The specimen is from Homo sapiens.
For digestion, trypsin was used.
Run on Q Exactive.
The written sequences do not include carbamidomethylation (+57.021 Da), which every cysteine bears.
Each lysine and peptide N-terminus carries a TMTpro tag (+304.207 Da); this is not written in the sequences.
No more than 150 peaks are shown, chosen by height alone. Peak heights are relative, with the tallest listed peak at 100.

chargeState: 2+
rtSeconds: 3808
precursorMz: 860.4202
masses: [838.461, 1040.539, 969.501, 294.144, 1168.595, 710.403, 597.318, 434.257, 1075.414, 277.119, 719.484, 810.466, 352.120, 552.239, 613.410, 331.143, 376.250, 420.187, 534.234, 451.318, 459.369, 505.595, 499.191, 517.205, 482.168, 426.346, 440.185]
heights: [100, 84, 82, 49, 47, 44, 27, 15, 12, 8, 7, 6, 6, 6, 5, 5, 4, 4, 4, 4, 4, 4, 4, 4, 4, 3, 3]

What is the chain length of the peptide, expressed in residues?
Residues: 12.

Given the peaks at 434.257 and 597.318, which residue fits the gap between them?
Gap 163.061: tyrosine (Y), residue mass 163.063.

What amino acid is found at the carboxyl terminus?
Glutamine, written Q.

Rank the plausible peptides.
EYLQMAQNGSFQ 99%

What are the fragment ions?
y2-NH3: 277.119
y2: 294.144
int QMA: 331.143
y4-H2O: 420.187
b1: 434.257
y5-H2O: 534.234
y5: 552.239
b2: 597.318
b3: 710.403
a4: 810.466
b4: 838.461
b5: 969.501
b6: 1040.539
b7: 1168.595